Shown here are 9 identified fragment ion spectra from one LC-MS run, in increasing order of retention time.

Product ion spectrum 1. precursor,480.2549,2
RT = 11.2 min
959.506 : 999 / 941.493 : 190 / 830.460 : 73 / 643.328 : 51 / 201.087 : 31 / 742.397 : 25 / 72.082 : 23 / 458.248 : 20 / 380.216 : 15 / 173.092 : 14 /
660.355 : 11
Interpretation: EAVGQSRGR, probability 90%
Protein: Tyrosine-protein kinase BAZ1B (BAZ1B, Q9UIG0)
Ion assignments: [(660.355, "y6"), (380.216, "y7++ +V"), (830.460, "y8 +A"), (201.087, "b2 +EA"), (458.248, "y4-NH3"), (643.328, "y6-NH3"), (742.397, "y7-NH3"), (173.092, "a2"), (959.506, "prec"), (72.082, "V immonium")]

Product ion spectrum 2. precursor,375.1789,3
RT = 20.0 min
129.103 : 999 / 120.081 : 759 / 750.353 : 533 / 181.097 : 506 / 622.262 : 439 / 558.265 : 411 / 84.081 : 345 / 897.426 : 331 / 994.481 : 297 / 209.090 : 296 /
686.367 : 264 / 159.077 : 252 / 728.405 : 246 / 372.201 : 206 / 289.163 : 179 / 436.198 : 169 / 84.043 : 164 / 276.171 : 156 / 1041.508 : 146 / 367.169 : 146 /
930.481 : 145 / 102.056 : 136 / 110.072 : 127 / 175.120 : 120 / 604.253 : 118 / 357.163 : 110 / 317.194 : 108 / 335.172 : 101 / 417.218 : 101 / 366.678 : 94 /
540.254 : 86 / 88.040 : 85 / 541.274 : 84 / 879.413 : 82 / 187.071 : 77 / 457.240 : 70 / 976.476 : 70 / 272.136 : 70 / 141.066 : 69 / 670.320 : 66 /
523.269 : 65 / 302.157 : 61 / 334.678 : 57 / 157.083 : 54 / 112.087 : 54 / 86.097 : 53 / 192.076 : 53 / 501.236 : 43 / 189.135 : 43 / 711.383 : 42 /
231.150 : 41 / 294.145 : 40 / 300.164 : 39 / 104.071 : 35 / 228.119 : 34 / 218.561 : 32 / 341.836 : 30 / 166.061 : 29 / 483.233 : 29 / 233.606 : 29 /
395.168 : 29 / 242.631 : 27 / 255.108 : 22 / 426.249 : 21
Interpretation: EPFKGEM[Oxidation]NR, probability 99%
Protein: Chromodomain-helicase-DNA-binding protein 4 (CHD4, Q14839)
Ion assignments: [(175.120, "y1 +R"), (289.163, "y2 +N"), (436.198, "y3 +M[Oxidation]"), (622.262, "y5 +GE"), (750.353, "y6 +K"), (897.426, "y7 +F"), (994.481, "y8 +P"), (272.136, "y2-NH3"), (372.201, "y3-CH4SO"), (558.265, "y5-CH4SO"), (604.253, "y5-H2O"), (366.678, "y6-H2O++"), (367.169, "y6-NH3++"), (879.413, "y7-H2O"), (930.481, "y8-CH4SO"), (976.476, "y8-H2O"), (209.090, "b2-H2O"), (242.631, "b4-H2O++"), (541.274, "b5-H2O"), (670.320, "b6-H2O"), (102.056, "a1"), (159.077, "internal-GE-CO"), (187.071, "internal-GE"), (276.171, "internal-FK"), (84.081, "K-NH3 immonium"), (112.087, "R-NH3 immonium"), (120.081, "F immonium")]

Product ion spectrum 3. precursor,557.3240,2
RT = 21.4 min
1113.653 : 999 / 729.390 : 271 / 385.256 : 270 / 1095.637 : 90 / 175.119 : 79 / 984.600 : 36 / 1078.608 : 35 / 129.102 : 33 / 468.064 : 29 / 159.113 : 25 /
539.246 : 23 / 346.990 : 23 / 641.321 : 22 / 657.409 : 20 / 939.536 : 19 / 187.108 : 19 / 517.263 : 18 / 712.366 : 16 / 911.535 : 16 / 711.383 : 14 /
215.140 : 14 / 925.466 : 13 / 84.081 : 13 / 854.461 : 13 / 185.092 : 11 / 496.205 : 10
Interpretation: EIKSRDPIR, probability 90%
Protein: DNA-directed RNA polymerases I, II, and III subunit RPABC4 (POLR2K, P53803)
Ion assignments: [(175.119, "y1 +R"), (385.256, "y3 +PI"), (984.600, "y8"), (729.390, "b6"), (939.536, "b8 +PI"), (711.383, "b6-H2O"), (712.366, "b6-NH3"), (215.140, "a2"), (911.535, "a8"), (84.081, "K-NH3 immonium")]

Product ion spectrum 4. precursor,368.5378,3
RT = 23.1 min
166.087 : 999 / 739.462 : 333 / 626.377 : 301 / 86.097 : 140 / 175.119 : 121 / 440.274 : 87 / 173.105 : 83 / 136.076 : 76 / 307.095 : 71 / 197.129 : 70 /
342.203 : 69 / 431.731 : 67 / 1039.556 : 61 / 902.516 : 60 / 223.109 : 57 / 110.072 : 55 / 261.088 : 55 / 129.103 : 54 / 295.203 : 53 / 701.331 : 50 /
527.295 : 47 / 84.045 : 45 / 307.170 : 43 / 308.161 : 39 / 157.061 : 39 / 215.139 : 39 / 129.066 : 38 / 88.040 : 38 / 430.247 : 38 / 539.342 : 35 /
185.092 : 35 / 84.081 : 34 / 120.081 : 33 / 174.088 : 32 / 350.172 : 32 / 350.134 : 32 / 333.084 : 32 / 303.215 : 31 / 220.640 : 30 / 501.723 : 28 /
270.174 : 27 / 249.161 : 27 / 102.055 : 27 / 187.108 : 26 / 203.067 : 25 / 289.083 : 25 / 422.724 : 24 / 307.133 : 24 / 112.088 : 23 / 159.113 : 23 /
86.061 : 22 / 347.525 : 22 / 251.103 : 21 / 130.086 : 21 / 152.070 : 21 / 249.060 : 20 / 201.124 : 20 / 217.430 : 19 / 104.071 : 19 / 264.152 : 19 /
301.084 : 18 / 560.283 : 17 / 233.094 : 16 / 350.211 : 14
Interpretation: NSYLSVHKR, probability 99%
Protein: Zinc finger protein 558 (ZNF558, Q96NG5)
Ion assignments: [(175.119, "y1 +R"), (303.215, "y2 +K"), (440.274, "y3 +H"), (220.640, "y3++"), (539.342, "y4 +V"), (270.174, "y4++"), (626.377, "y5 +S"), (739.462, "y6 +L"), (902.516, "y7 +Y"), (174.088, "a2"), (84.081, "K-NH3 immonium"), (86.097, "L/I immonium"), (110.072, "H immonium"), (112.088, "R-NH3 immonium"), (136.076, "Y immonium")]

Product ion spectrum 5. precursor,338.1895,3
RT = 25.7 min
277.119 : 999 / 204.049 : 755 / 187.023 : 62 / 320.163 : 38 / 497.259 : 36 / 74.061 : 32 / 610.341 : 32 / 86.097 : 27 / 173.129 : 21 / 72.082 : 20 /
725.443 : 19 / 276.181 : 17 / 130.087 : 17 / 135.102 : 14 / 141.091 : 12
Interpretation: TTSLIGHQR, probability 90%
Protein: Zinc finger protein 879 (ZNF879, B4DU55)
Ion assignments: [(497.259, "y4"), (610.341, "y5 +I"), (74.061, "a1"), (86.097, "L/I immonium")]

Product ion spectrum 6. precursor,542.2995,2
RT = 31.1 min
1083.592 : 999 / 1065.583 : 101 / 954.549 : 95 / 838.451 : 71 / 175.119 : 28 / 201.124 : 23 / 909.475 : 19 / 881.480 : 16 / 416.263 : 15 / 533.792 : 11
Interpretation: EVGPREAGLR, probability 90%
Protein: Vacuolar ATPase assembly protein VMA22 (VMA22, Q96NT0)
Ion assignments: [(175.119, "y1 +R"), (416.263, "y4 +AGL"), (954.549, "y9"), (909.475, "b9"), (838.451, "y8-NH3"), (201.124, "a2"), (881.480, "a9"), (533.792, "prec-NH3++"), (1083.592, "prec")]

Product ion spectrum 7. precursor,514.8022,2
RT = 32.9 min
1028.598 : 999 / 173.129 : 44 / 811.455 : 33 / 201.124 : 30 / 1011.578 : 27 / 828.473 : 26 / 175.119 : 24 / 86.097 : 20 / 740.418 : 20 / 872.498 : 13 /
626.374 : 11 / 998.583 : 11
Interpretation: SLANIARQR, probability 90%
Protein: Symplekin (SYMPK, Q92797)
Ion assignments: [(175.119, "y1 +R"), (828.473, "y7"), (201.124, "b2 +SL"), (626.374, "y5-NH3"), (740.418, "y6-NH3"), (811.455, "y7-NH3"), (173.129, "a2"), (1028.598, "prec"), (86.097, "L/I immonium")]

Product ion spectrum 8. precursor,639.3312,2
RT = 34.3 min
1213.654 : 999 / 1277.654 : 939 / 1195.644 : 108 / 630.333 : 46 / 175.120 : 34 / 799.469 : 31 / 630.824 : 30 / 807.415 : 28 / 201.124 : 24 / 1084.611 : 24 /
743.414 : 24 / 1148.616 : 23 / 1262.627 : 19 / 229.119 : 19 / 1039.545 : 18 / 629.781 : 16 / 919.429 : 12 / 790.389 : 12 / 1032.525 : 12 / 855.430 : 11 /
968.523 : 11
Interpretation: EVLETRVM[Oxidation]ER, probability 90%
Protein: Cleavage stimulation factor subunit 2 tau variant (CSTF2T, Q9H0L4)
Ion assignments: [(175.120, "y1 +R"), (807.415, "y6"), (1148.616, "y9 +VLE"), (229.119, "b2 +EV"), (743.414, "y6-CH4SO"), (790.389, "y6-NH3"), (919.429, "y7-NH3"), (1032.525, "y8-NH3"), (1084.611, "y9-CH4SO"), (1039.545, "b9-CH4SO"), (201.124, "a2"), (630.333, "prec-H2O++"), (630.824, "prec-NH3++"), (1277.654, "prec")]

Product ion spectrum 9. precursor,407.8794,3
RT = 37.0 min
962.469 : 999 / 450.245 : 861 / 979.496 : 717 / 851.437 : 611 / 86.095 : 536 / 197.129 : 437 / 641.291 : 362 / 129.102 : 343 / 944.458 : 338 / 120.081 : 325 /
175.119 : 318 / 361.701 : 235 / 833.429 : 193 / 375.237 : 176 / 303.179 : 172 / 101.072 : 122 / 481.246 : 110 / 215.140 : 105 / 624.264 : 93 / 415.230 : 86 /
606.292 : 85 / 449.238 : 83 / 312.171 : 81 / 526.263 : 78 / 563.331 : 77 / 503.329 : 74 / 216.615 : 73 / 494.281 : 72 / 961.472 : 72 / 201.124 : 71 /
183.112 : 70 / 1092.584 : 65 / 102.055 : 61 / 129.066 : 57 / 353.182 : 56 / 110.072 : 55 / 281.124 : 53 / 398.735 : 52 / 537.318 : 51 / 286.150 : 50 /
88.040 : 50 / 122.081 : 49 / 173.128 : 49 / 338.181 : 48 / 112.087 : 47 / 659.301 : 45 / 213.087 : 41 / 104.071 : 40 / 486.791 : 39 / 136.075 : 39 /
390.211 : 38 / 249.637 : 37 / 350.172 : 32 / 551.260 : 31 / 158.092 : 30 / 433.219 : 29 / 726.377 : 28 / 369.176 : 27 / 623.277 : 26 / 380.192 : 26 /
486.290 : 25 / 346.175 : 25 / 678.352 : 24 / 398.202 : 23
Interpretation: ETKGQDIFQR, probability 99%
Protein: DnaJ homolog subfamily C member 13 (DNAJC13, O75165)
Ion assignments: [(175.119, "y1 +R"), (303.179, "y2 +Q"), (450.245, "y3 +F"), (563.331, "y4 +I"), (678.352, "y5 +D"), (1092.584, "y9"), (659.301, "b6"), (158.092, "y1-NH3"), (286.150, "y2-NH3"), (433.219, "y3-NH3"), (213.087, "b2-H2O"), (398.202, "b4-H2O"), (526.263, "b5-H2O"), (641.291, "b6-H2O"), (102.055, "a1"), (415.230, "internal-TKGQ"), (86.095, "L/I immonium"), (88.040, "D immonium"), (101.072, "Q immonium"), (112.087, "R-NH3 immonium"), (120.081, "F immonium")]

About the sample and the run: Species of origin: Homo sapiens. The workflow contained no protease digestion step. The mass spectrometer was orbitrap.